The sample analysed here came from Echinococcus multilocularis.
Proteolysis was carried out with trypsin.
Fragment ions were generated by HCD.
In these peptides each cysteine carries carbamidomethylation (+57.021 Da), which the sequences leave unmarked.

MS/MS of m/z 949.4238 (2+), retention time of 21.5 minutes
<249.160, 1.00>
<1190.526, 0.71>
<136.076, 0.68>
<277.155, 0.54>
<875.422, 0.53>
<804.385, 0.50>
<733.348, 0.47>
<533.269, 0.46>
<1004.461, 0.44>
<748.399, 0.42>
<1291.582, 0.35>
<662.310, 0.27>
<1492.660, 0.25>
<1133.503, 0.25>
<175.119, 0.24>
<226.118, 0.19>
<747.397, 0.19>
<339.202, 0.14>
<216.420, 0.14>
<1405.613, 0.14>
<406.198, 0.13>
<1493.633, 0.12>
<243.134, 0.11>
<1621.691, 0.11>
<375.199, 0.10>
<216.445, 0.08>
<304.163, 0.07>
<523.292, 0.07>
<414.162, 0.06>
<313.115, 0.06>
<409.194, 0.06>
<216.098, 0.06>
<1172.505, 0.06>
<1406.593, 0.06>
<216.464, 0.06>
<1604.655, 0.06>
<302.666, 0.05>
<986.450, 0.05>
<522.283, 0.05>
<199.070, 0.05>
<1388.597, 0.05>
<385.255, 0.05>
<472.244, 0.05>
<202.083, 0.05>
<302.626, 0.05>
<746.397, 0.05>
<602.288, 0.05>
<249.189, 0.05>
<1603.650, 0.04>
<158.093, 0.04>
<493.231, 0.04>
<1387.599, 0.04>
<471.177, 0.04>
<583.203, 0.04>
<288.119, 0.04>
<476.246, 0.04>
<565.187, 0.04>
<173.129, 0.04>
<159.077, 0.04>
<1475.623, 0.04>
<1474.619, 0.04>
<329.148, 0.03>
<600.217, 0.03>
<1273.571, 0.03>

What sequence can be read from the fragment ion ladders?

The precursor, m/z 949.4238 with charge state 2+, has neutral mass 1896.833 Da.

The y-ion series, read from the C-terminus, with a start of 19.018 (water plus a proton):
y1 175.119: +156.101 = R
y2 304.163: +129.044 = E
y3 375.199: +71.036 = A
y4 476.246: +101.047 = T
y5 533.269: +57.023 = G
y6 662.310: +129.041 = E
y7 733.348: +71.038 = A
y8 804.385: +71.037 = A
y9 875.422: +71.037 = A
y10 1004.461: +129.039 = E
y11 1133.503: +129.042 = E
y12 1190.526: +57.023 = G
y13 1291.582: +101.056 = T
y14 1405.613: +114.031 = N
y15 1492.660: +87.047 = S
y16 1621.691: +129.031 = E
Subtract the last y ion from the whole peptide (MH+): 276.15 = possibly L/I + Y (order not shown)

b ladder, read from the N-terminal end, beginning with a proton (1.007):
b2 277.155: +276.148 = possibly L/I + Y (order not shown)
b3 406.198: +129.043 = E
b4 493.231: +87.033 = S

Reading, N- to C-terminus: <276.148>ESNTGEEAAAEGTAER (unresolved stretches are given as masses).

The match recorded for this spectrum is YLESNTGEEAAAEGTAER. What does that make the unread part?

276.148 Da is YL, whose residues add up to 276.147.
Whole peptide: calculated 1896.834 Da, measured 1896.833.

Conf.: secure, 99%
Ions assigned:
immonium Y	136.076
y1-NH3	158.093
internal TG	159.077
y1	175.119
internal SN	202.083
internal NT	216.098
internal LE	243.134
a2	249.160
b2	277.155
internal TGE	288.119
y2	304.163
internal AAEG	329.148
y3	375.199
b3	406.198
y4	476.246
b4	493.231
y5	533.269
y6	662.310
y7	733.348
y8	804.385
y9	875.422
y10-H2O	986.450
y10	1004.461
y11	1133.503
y12	1190.526
y13-H2O	1273.571
y13	1291.582
y14-H2O	1387.599
y14-NH3	1388.597
y14	1405.613
y15-NH3	1475.623
y15	1492.660
y16-NH3	1604.655
y16	1621.691